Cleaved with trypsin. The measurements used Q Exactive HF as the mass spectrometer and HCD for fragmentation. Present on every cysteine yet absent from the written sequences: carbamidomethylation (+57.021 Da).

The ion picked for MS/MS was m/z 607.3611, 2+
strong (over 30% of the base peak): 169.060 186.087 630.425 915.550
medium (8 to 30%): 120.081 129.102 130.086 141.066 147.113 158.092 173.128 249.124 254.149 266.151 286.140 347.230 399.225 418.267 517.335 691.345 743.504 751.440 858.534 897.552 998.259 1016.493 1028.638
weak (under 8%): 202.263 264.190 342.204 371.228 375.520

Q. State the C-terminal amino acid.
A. Lysine, written K.

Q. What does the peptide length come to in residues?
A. Residues: 12.

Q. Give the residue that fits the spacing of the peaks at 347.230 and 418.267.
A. The residue mass of alanine (A) is 71.037, which matches the gap of 71.037.

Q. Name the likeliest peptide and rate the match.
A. ANIGDIIVATVK
Confidence: 99%

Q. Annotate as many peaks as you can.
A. 129.102 = y1-H2O, 130.086 = y1-NH3, 147.113 = y1, 158.092 = a2, 169.060 = b2-NH3, 186.087 = b2, 286.140 = int IGD, 342.204 = int DII, 347.230 = y3, 371.228 = int VATV, 399.225 = int IGDI, 418.267 = y4, 517.335 = y5, 630.425 = y6, 743.504 = y7, 858.534 = y8, 897.552 = y9-H2O, 915.550 = y9, 1028.638 = y10

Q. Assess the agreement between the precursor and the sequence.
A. Calculated m/z 607.3612 implies an error of -0.1 ppm.

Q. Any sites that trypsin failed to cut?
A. The peptide contains none.

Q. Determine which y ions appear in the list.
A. y1, y3, y4, y5, y6, y7, y8, y9 and y10.

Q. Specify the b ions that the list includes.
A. b2.